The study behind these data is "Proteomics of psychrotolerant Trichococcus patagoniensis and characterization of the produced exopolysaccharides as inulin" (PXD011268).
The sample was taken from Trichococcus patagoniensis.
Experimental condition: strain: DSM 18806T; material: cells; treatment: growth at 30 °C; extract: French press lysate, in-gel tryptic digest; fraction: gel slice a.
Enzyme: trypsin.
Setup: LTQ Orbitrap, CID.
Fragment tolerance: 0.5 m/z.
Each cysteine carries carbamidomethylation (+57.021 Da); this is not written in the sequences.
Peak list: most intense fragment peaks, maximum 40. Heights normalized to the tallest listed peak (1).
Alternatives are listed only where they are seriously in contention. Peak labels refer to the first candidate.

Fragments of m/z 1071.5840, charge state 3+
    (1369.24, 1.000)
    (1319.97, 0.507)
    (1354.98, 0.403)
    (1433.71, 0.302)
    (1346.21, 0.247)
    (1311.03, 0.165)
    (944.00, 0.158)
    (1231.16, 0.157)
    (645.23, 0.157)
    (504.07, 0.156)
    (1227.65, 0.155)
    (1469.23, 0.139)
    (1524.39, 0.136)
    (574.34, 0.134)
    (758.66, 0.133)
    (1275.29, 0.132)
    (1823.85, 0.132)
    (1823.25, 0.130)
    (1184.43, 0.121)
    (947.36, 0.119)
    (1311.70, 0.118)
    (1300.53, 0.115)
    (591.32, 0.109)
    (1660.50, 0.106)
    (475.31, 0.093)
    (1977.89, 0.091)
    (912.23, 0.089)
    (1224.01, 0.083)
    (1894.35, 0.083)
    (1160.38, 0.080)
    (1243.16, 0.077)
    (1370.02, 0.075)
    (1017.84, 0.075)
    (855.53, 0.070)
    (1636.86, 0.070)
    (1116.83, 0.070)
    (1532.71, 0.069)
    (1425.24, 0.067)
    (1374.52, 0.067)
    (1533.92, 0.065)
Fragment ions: 475.31 -> y4; 574.34 -> y5; 645.23 -> y6; 1160.38 -> y11; 1311.70 -> y26 2+; 1354.98 -> y27 2+; 504.07 -> b5; 591.32 -> b6; 1823.85 -> b18; 912.23 -> b18 2+; 1184.43 -> b24 2+; 1319.97 -> b27 2+; 1369.24 -> b28 2+; 1346.21 -> y27-H2O 2+; 1977.89 -> b20-H2O; 1017.84 -> b21-H2O 2+; 1425.24 -> b29-H2O 2+; 1300.53 -> y13-H2O or a13
Candidates:
1. GAYVLSPQQGETPVGILIATGSEVSLAVEAQK: high
Modifications: none
Formula: C142H234N36O48
Theoretical neutral mass: 3211.6976 Da
Explained intensity: 59%
Backbone bonds with an ion: 8 of 31
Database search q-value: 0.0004
From protein: Transketolase (C8U37_12017, A0A2T5ID67)
Location: 540-571
Species: Trichococcus patagoniensis
Stretches of unproven order: G1-L5, P7-I18, A19-G21, S22-V24, S25-L26, E29-K32